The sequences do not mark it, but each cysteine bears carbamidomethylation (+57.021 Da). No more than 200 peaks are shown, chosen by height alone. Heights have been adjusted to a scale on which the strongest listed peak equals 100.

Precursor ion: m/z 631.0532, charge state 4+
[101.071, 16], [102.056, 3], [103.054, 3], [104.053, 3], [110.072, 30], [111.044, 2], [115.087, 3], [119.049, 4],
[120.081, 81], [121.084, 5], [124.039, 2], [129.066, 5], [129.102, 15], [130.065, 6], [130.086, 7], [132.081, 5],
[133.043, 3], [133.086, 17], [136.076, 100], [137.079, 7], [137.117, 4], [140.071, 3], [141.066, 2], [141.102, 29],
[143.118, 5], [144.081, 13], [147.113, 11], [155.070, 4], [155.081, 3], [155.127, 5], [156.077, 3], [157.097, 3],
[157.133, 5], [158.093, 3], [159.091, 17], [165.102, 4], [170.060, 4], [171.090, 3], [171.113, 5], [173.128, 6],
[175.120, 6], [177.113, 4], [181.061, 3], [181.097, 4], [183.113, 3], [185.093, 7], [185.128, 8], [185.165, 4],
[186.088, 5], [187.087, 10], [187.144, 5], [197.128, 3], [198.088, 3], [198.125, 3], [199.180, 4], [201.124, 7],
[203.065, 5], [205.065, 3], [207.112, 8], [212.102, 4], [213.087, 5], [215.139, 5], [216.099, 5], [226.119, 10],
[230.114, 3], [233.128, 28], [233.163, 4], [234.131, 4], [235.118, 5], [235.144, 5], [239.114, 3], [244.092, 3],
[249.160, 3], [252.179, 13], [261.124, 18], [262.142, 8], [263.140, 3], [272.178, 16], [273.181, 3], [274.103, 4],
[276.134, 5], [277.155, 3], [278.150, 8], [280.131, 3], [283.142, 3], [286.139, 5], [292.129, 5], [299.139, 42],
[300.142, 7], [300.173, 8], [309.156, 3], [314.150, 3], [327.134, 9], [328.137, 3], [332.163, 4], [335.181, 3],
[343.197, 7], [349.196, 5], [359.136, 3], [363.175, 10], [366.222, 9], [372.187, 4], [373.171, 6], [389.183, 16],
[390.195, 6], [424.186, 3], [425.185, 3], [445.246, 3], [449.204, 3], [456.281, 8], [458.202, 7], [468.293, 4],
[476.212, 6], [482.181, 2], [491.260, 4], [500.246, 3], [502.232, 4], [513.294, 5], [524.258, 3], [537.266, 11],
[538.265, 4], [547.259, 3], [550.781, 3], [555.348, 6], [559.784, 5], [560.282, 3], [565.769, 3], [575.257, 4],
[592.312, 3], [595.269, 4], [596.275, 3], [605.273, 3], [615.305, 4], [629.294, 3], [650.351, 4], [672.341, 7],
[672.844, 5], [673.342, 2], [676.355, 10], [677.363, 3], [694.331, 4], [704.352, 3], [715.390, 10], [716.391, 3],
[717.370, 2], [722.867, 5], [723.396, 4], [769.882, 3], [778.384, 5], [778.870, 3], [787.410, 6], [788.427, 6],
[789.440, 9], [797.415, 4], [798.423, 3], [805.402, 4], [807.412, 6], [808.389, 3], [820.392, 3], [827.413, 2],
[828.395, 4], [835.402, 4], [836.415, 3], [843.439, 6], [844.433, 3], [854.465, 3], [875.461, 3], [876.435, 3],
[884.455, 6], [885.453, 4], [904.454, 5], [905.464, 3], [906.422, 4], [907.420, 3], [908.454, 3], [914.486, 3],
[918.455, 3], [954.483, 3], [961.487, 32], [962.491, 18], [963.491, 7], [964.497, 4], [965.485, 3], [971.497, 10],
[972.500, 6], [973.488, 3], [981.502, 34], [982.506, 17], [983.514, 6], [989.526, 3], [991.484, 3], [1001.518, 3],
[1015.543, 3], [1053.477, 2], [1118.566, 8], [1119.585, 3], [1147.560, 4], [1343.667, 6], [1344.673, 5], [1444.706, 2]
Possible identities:
1. YYPYQSFQTPQHPSFLFQDK: near certain
PTMs: none; Theoretical neutral mass: 2520.1750 Da; Mass error: +3.4 ppm; Bond coverage: 13 of 19; Taxon: Homo sapiens; Residues whose order the peaks leave open: Y4-Q8, P10-Q11
What each peak is:
| m/z | ion |
|---|---|
| 136.076 | Imm-Y |
| 120.081 | Imm-F |
| 299.139 | a(2) |
| 981.502 | y(8) |
| 110.072 | Imm-H |
| 233.128 | YP-CO internal |
| 261.124 | YP internal |
| 982.506 | y(8) iso1 |
| 389.183 | PYQ internal |
| 101.071 | Imm-Q |
| 129.102 | y(1)-H2O |
| 537.266 | y(4) |
| 147.113 | y(1) |
| 226.119 | PQ internal |
| 363.175 | PQH internal |
| 187.087 | y(3)-NH3++ |
| 327.134 | b(2) |
| 262.142 | y(2) |
| 1118.566 | y(9) |
| 185.093 | PS internal |
| 672.341 | y(11)++ |
| 300.142 | a(2) iso1 |
| 137.079 | Imm-Y iso1 |
| 130.086 | y(1)-NH3 |
| 390.195 | y(3) |
| 476.212 | PYQS internal |
| 1343.667 | y(11) |
| 983.514 | y(8) iso2 |
| 373.171 | y(3)-NH3 |
| 884.455 | y(7) |
| 722.867 | y(12)++ |
| 235.118 | HP internal |
| 1344.673 | y(11) iso1 |
| 292.129 | YQ internal |
| 672.844 | y(11)++ iso1 |
| 778.384 | y(13)-NH3++ |
| 121.084 | Imm-F iso1 |
| 216.099 | QS internal |
| 276.134 | FQ internal |
| 559.784 | y(9)++ |
| 650.351 | y(5) |
| 372.187 | y(3)-H2O |
| 332.163 | PSF internal |
| 538.265 | y(4) iso1 |
| 694.331 | PQHPSF internal |
| 797.415 | y(6) |
| 212.102 | QT-H2O internal |
| 885.453 | y(7) iso1 |
| 491.260 | y(8)++ |
| 234.131 | YP-CO internal iso1 |
| 615.305 | y(10)-NH3++ |
| 547.259 | PQHPS internal |
| 592.312 | PSFLF internal |
| 445.246 | PSFL internal |
| 798.423 | y(6) iso1 |
| 560.282 | y(9)++ iso1 |
| 198.088 | QS-H2O internal |
| 157.097 | PS-CO internal |
| 314.150 | PSF-H2O internal |
| 230.114 | QT internal |
| 198.125 | PQ-CO internal |
| 328.137 | b(2) iso1 |
| 424.186 | b(3) |
| 244.092 | QD internal |
| 550.781 | y(9)-H2O++ |
| 1444.706 | y(12) |
| 673.342 | y(11)++ iso2 |

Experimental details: The sample comes from Homo sapiens. Sample conditions: material: breast tumour tissue (FFPE) spiked with super-SILAC mix. Digestion protease: trypsin. Ion dissociation was performed by HCD.